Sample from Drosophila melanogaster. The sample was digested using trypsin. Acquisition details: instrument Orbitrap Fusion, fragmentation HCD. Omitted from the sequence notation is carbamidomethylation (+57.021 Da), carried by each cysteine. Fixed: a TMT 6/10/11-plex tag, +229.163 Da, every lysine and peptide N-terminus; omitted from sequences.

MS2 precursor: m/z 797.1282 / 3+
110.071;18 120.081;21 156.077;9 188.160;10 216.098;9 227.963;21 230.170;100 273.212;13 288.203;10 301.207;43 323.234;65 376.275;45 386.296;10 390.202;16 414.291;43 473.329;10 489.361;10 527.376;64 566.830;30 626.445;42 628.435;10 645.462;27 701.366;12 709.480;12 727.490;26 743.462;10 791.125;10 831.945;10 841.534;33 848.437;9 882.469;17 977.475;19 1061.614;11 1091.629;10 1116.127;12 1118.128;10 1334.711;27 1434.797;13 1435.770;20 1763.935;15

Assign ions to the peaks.
m/z 376.275: y1
m/z 645.462: y3
m/z 323.234: y3++
m/z 1061.614: y7
m/z 566.830: y8++
m/z 1334.711: y10
m/z 1435.770: y11
m/z 831.945: y13++
m/z 1763.935: y14
m/z 882.469: y14++
m/z 301.207: b1
m/z 414.291: b2
m/z 527.376: b3
m/z 626.445: b4
m/z 727.490: b5
m/z 841.534: b6
m/z 628.435: y3-NH3
m/z 743.462: y4-NH3
m/z 709.480: b5-H2O
m/z 273.212: a1
m/z 386.296: a2
m/z 791.125: p-H2O+++
m/z 216.098: internal TN
m/z 230.170: whole tag

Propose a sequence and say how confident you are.
AILVTNLTSDATEADLRK
Chance of being right: 99%